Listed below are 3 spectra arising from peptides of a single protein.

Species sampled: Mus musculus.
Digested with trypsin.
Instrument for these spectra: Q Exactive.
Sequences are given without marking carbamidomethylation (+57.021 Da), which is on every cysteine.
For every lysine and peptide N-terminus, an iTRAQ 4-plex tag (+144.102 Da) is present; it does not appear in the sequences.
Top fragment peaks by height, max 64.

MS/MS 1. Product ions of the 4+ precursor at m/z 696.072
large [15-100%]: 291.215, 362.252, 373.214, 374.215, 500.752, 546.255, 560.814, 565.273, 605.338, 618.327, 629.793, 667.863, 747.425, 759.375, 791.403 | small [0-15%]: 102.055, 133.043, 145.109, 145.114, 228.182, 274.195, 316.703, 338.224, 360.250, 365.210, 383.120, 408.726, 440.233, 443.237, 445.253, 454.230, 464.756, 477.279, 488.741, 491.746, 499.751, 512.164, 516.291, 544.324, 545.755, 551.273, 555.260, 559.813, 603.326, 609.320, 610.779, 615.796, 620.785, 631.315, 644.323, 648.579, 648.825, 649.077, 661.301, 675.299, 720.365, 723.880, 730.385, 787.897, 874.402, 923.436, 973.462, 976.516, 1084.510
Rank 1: KGTGDCS[+79.9663]DEEVDGKADGADAK - almost certain
Peak annotations: 102.055 is imm. E, 133.043 is imm. C(cam), 145.109 is intact tag, 291.215 is y1, 316.703 is b4++, 362.252 is y2, 365.210 is b5-H2O++, 374.215 is b5++, 445.253 is internal DGK, 454.230 is b6++, 477.279 is y3, 488.741 is b7-H3PO4++, 516.291 is internal DGKA, 544.324 is internal VDGK, 546.255 is b8-H3PO4++, 560.814 is y9++, 605.338 is y5, 609.320 is y10-H2O++, 610.779 is b9-H3PO4++, 618.327 is y10++, 667.863 is y11++, 675.299 is b10-H3PO4++, 720.365 is y6, 747.425 is b5, 787.897 is y13-H2O++, 791.403 is y7

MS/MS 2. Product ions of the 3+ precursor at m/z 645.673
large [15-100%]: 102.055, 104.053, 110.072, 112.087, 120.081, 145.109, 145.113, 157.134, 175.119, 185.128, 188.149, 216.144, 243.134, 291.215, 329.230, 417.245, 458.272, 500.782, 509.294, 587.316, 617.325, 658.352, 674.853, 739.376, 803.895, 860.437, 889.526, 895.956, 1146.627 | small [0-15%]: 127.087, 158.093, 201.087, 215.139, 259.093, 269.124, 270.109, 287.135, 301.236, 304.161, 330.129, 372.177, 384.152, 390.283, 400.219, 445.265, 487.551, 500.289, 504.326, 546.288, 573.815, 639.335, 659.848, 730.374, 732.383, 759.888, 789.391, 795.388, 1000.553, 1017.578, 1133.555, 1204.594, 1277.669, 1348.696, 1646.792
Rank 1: ALEEAMEQKAELER - almost certain
Peak annotations: 102.055 is imm. E, 104.053 is imm. M, 112.087 is imm. R-NH3, 145.109 is intact tag, 158.093 is y1-NH3, 175.119 is y1, 188.149 is a1, 201.087 is internal EA, 215.139 is internal LE-CO, 216.144 is b1, 243.134 is internal LE, 259.093 is internal EE, 287.135 is y2-NH3, 301.236 is a2, 304.161 is y2, 329.230 is b2, 330.129 is internal EEA, 372.177 is internal LEE, 400.219 is y3-NH3, 417.245 is y3, 445.265 is y6++, 458.272 is b3, 500.289 is y7-H2O++, 500.782 is y7-NH3++, 509.294 is y7++, 546.288 is y4, 573.815 is y8++, 587.316 is b4, 617.325 is y5, 639.335 is y9++, 658.352 is b5, 659.848 is b9++, 674.853 is y10++, 730.374 is y11-H2O++, 739.376 is y11++, 759.888 is b11++, 789.391 is b6, 795.388 is y12-NH3++, 803.895 is y12++, 860.437 is y13++, 889.526 is y6, 1000.553 is y7-NH3, 1017.578 is y7, 1146.627 is y8, 1277.669 is y9, 1348.696 is y10

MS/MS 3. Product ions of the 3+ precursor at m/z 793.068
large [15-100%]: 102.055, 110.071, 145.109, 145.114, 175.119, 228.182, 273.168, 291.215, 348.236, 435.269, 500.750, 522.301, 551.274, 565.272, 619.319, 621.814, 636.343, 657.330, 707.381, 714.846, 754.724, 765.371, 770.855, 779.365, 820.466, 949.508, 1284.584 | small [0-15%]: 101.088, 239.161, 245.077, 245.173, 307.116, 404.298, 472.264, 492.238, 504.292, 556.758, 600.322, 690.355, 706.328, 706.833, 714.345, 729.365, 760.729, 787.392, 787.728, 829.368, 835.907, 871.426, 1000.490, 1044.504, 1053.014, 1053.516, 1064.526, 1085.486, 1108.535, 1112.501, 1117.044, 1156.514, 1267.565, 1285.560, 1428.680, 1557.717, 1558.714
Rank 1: QAQQERDELADEIANSSGK - almost certain
Peak annotations: 102.055 is imm. E, 145.109 is intact tag, 245.077 is internal DE, 245.173 is a1, 273.168 is b1, 291.215 is y1, 348.236 is y2, 435.269 is y3, 472.264 is b3, 492.238 is b7-NH3++, 500.750 is b7++, 504.292 is y4-H2O, 522.301 is y4, 556.758 is b8-NH3++, 565.272 is b8++, 600.322 is b4, 619.319 is y5-NH3, 621.814 is b9++, 636.343 is y5, 657.330 is b10++, 690.355 is y6-NH3, 706.328 is b11-NH3++, 706.833 is b11-NH3++ iso1, 707.381 is y6, 714.846 is b11++, 729.365 is b5, 770.855 is b12-NH3++, 779.365 is b12++, 787.392 is precursor-NH3+++, 787.728 is precursor-NH3+++ iso1, 820.466 is y7, 835.907 is b13++, 871.426 is b14++, 949.508 is y8, 1000.490 is b7, 1044.504 is y18-NH3++, 1053.014 is y18++, 1053.516 is y18++ iso1, 1064.526 is y9, 1112.501 is b8-NH3, 1428.680 is b11, 1557.717 is b12

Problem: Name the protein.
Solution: Myosin-9 (Myh9, Q8VDD5).